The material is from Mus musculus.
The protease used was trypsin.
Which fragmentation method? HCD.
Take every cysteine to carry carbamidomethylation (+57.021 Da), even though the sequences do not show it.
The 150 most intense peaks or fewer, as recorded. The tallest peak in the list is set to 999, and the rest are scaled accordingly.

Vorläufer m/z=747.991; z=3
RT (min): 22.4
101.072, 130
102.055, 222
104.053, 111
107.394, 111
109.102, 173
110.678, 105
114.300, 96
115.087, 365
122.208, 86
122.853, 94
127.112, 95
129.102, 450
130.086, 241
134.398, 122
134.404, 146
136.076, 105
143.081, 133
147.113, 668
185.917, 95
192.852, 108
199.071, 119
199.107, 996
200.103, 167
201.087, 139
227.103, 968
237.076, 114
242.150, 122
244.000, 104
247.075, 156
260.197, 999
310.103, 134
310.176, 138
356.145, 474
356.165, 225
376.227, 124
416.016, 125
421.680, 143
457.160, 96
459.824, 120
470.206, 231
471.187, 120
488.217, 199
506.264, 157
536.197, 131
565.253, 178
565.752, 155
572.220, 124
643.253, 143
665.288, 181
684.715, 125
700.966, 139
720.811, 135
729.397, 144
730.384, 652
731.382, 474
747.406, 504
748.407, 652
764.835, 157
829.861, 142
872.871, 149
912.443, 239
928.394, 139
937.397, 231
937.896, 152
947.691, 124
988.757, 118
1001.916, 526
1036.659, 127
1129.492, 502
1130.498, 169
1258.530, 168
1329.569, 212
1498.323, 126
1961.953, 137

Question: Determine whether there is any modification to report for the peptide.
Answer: The answer is no.

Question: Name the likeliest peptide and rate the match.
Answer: AAPEESEAQAEGCSEERTYK
Probability: 0.99

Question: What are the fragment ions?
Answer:
147.11	y1
1001.92	y17^2+
1129.49	y9
356.15	internal PEE
129.10	y1-18
115.09	a2
130.09	y1-17
912.44	y7
937.40	y16^2+
102.06	Imm-E
1329.57	y11
665.29	y11^2+
565.25	y9^2+
1130.50	y9 isotope
1258.53	y10
764.84	y13^2+
565.75	y9^2+ isotope
937.90	y16^2+ isotope
872.87	y15^2+
643.25	internal PEESEA
928.39	y16-18^2+
310.18	y2
720.81	y12-17^2+
143.08	b2
101.07	Imm-Q
572.22	internal PEESE
136.08	Imm-Y

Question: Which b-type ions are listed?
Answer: b2.

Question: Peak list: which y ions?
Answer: y1, y2, y7, y9, y10, y11, y13, y15, y16 and y17.